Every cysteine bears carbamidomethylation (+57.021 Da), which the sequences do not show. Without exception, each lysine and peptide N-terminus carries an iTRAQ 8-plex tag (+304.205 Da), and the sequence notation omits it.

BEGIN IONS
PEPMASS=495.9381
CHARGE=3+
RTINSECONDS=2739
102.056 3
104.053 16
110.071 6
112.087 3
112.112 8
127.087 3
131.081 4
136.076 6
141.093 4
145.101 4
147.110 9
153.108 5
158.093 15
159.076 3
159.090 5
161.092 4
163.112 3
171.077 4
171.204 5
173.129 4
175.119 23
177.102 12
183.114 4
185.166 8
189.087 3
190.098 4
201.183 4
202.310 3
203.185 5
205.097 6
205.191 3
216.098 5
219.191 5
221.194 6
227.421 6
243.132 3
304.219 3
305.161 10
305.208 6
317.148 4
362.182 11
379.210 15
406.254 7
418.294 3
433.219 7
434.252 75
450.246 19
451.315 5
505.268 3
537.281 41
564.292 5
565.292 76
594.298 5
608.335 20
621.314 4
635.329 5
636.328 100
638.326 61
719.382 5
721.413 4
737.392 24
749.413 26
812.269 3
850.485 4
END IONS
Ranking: {"EMALVTSAGFR": 0.99}
Molecular formula: C58[13C]7H108N17[15N]O19S; Calculated monoisotopic mass: 1484.7964 Da; Precursor error: -2.6 ppm; Explained intensity: 80%; Backbone bonds with an ion: 9 of 10; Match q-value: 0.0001; Protein: Beta-hexosaminidase (HEXA, A0A8C2PIQ2); Residues: 403-413; Taxon: Capra hircus; Precursor neutral mass: 1484.792 Da; Stretches of unproven order: G9-F10
Matched peaks: [(636.328, "b3"), (565.292, "b2"), (434.252, "b1"), (638.326, "y6"), (537.281, "y5"), (749.413, "b4"), (737.392, "y7"), (175.119, "y1"), (608.335, "a3"), (450.246, "y4"), (104.053, "imm M"), (379.210, "y3"), (158.093, "y1-NH3"), (177.102, "int GF-CO"), (362.182, "y3-NH3"), (305.161, "y2-NH3"), (406.254, "a1"), (433.219, "y4-NH3"), (205.097, "int GF"), (719.382, "y7-H2O"), (216.098, "int SAG"), (171.077, "int TS-H2O"), (850.485, "y8"), (131.081, "int SA-CO"), (161.092, "int TS-CO"), (317.148, "int TSAG"), (189.087, "int TS"), (112.087, "imm R-NH3"), (102.056, "imm E"), (159.076, "int SA")]

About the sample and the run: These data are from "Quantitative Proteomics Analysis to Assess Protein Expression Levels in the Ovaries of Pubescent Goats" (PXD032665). Organism(s): Capra hircus. Conditions of this sample: strain: Anhui white goat; material: ovary; itraq mix: prepubertal and pubertal ovaries. Enzymatic digestion was performed using trypsin. Note that the instrument was Q Exactive HF.